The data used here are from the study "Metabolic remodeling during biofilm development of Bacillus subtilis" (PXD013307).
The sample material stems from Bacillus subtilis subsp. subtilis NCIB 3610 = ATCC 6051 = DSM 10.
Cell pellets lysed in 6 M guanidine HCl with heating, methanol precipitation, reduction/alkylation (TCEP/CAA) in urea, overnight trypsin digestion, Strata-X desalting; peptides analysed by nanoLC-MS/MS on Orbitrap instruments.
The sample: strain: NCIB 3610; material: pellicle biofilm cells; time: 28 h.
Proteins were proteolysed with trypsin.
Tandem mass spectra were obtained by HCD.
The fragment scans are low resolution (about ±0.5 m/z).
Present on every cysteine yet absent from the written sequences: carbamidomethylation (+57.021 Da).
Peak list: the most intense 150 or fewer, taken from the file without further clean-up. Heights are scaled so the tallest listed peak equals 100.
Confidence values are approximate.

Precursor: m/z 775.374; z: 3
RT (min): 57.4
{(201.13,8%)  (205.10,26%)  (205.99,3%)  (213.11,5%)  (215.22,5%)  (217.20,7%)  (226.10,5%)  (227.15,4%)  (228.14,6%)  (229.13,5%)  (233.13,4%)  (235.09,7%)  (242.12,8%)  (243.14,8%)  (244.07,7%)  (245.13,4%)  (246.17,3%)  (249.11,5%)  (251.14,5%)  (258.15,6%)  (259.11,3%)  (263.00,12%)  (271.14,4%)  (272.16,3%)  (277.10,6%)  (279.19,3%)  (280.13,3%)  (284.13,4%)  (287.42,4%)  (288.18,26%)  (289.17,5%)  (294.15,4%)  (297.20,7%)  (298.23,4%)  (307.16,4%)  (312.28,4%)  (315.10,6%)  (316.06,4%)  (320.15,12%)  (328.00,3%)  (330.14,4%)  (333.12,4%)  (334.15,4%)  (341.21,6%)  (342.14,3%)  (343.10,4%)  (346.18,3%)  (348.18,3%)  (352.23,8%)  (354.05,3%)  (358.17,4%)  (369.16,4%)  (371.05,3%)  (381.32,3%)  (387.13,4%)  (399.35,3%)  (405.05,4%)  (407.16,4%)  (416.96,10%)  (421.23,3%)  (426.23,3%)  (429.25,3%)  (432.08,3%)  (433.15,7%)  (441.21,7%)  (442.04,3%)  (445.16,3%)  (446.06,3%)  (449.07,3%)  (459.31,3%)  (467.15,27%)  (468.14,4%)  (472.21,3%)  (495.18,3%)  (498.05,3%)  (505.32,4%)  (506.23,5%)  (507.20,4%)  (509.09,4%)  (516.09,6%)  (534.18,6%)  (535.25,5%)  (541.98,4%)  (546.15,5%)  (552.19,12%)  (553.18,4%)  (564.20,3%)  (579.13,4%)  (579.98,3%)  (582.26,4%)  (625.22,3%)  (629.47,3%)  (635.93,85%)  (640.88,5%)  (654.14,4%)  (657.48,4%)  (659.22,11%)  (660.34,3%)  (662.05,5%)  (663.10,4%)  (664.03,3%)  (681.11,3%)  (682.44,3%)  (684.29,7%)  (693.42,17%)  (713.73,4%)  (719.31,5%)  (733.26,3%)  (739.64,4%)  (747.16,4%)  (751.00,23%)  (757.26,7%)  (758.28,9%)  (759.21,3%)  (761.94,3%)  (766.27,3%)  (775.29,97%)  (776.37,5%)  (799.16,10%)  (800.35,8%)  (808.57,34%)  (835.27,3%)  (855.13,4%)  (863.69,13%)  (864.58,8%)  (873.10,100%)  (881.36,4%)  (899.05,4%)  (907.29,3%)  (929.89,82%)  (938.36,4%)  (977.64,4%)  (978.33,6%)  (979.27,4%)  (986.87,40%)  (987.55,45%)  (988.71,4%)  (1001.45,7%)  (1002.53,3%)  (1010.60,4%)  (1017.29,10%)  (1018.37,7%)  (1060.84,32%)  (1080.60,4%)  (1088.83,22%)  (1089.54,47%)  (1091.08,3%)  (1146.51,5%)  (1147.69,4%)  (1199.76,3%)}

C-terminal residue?
Residue: arginine (R).

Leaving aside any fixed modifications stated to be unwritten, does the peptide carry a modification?
Negative.

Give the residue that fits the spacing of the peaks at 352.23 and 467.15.
The gap amounts to 114.92; the matching residue is aspartate (D) at residue mass 115.03.

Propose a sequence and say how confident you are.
{"FGFDIEDDDIRNEVLEELR": "near certain"}

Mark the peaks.
y2 = 288.18, y3 = 416.96, y4 = 546.15, y5 = 659.22, y6 = 758.28, y8 = 1001.45, y10(2+) = 635.93, y11(2+) = 693.42, y12(2+) = 751.00, y13(2+) = 808.57, y14(2+) = 873.10, y15(2+) = 929.89, y16(2+) = 986.87, y17(2+) = 1060.84, y18(2+) = 1088.83, b2 = 205.10, b3 = 352.23, b4 = 467.15, a5 = 552.19, b4 iso1 = 468.14, y5 iso1 = 660.34, y6 iso1 = 759.21, y8 iso1 = 1002.53

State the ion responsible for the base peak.
The ion y14(2+) gives the peak at m/z 873.10; it corresponds to the last 14 residues (EDDDIRNEVLEELR), charge 2+.

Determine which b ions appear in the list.
b2, b3 and b4.

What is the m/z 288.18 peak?
For m/z 288.18, the assignment is y2: the last 2 residues (LR), charge 1+.